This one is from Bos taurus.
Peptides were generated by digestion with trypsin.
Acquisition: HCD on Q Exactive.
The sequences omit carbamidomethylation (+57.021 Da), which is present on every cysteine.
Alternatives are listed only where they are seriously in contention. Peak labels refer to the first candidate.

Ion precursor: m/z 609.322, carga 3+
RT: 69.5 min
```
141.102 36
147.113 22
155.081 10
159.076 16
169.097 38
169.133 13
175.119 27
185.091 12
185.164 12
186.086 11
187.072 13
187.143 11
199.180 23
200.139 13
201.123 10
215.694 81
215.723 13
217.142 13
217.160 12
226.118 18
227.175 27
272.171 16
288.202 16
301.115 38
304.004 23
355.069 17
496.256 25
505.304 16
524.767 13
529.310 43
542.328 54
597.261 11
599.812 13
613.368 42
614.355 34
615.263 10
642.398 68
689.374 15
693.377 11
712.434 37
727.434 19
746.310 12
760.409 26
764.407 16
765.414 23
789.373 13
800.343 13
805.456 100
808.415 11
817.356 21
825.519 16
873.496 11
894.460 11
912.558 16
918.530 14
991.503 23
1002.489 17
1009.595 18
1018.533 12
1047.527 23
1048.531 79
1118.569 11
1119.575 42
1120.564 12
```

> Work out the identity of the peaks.
| m/z | ion |
|---|---|
| 147.113 | y_1 |
| 542.328 | y_5 |
| 613.368 | y_6 |
| 712.434 | y_7 |
| 825.519 | y_8 |
| 912.558 | y_9 |
| 1009.595 | y_10 |
| 505.304 | y_10²⁺ |
| 186.086 | b_2 |
| 615.263 | b_6 |
| 746.310 | b_7 |
| 817.356 | b_8 |
| 597.261 | b_6-H2O |

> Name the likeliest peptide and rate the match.
QGQETAMAPSLVAPALNK
Assignment confidence: near certain

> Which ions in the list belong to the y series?
y1, y5, y6, y7, y8, y9 and y10.

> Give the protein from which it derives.
Microtubule-associated protein RP/EB family member 1 (MAPRE1, Q3ZBD9), residues 131 to 148.

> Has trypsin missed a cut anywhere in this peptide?
Zero.